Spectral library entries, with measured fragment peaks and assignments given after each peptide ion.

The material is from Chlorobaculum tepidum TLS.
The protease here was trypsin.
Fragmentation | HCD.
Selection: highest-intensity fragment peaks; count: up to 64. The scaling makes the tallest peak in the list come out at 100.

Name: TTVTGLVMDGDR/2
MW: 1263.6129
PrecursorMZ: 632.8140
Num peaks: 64
185.0920 22 b2-18
187.1439 52
194.0928 7
195.0876 13
201.1234 13
203.1029 13 b2
209.1036 6
211.1190 10
215.1388 15
221.1031 9
231.0977 6
237.1231 9
239.1138 100
239.1358 6
240.1337 7
245.1285 6
267.1088 6
276.1553 8
283.5569 5
284.1603 16 b3-18
286.1392 6
286.1764 8
304.3069 5
323.1362 7
340.1405 21
347.1672 26 y3
358.1514 9
366.1574 9
368.1559 6
384.1653 8
402.1770 12
444.2933 10
462.1949 7 y4
467.2054 10
469.2072 7
485.2147 30
486.2911 9
497.4066 6
537.3071 5
569.2438 6
570.2298 16
586.2615 12
588.2422 6
593.2344 17 y5
596.2477 13
604.2751 16
614.2571 59
615.3483 9
647.6732 5
676.7554 5
692.3030 32 y6
711.4542 6
718.3911 13
805.3876 13 y7
845.3734 5
847.4324 9
862.4086 38 y8
963.4564 60 y9
978.4744 13
1002.1904 5
1048.5095 8
1049.5125 36
1052.5477 6
1062.5236 24 y10
Assignment confidence: 0.99

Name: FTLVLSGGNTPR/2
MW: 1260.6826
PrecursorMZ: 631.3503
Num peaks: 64
180.1020 4
185.1282 9
185.1646 13 int(LV-28)
187.1439 4 int(TL-28)
197.1283 5 int(TL-18)
199.1803 17
201.0869 3
201.1232 3 int(LS)
205.0642 8
213.1597 10 int(LV)
215.1389 8 int(TL)
221.1284 16 a2
227.1752 7
231.1126 30 b2-18
240.0972 3
249.1231 17 b2
253.0847 5
255.1449 6 y2-17
256.1658 3
272.1714 5 y2
274.0856 4
292.0959 8
310.1071 6
314.2077 6 int(TLV)
344.1968 47 b3-18
362.2078 13 b3
371.2493 4
373.2560 3
425.7043 3
433.2811 8 a4
444.2924 9
457.1414 6
461.2766 5 b4
486.2708 3
532.3322 5
544.2828 5 y5
567.2061 3
573.3358 9
574.3095 5
598.8548 3
599.3422 3
601.3057 32 y6
603.4097 6
613.1958 4
644.3124 3
644.3726 21
671.3125 3 y7-17
688.3373 77 y7
743.4409 13
784.3958 3 y8-17
801.4212 100 y8
830.4714 7
849.3947 3
856.4653 3
887.4941 38
900.4902 42 y9
929.4214 3
943.5096 3
970.5309 17
1000.4626 4
1002.1872 3
1013.5729 18 y10
1034.5293 12
1114.6256 3 y11
Assignment confidence: 0.99

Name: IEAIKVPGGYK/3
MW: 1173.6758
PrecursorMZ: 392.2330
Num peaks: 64
181.1084 13
183.0765 5
183.1492 6
185.0920 6
187.0867 10
187.1442 15
191.0819 25
192.0768 16
198.1238 9
201.0871 12
207.1129 9
209.1034 94
212.1030 15 int(PGG)
215.1391 29 a2
221.1034 5
238.1187 6
239.1140 16
242.1864 7
243.1340 20 b2
248.1143 7
261.1397 9 y5^2+
266.1249 20
272.1720 8
274.1299 11
281.1608 8
288.1709 23
288.2029 6
292.1406 90
298.1553 10
310.1512 82
310.1750 8 y2
314.1713 14 b3
316.1657 15
316.6796 7
322.1388 6
322.1555 21
327.1777 10
333.1924 56
347.1714 27
350.1500 11
351.2138 5
362.1832 10
367.1979 9 y3
375.1665 16 int(PGGY)
377.2296 11
379.2088 8
387.2139 5
395.2399 7
401.2872 7
405.2247 40
412.2919 5 int(AIKV)
423.2352 26
424.2191 22 y4
496.2555 21
503.2613 7
521.2719 100 y5
523.3241 9
564.3507 9
567.2924 12
620.3401 23 y6
645.3713 10
654.3243 14
664.3088 14
748.4340 16 y7
Assignment confidence: 0.99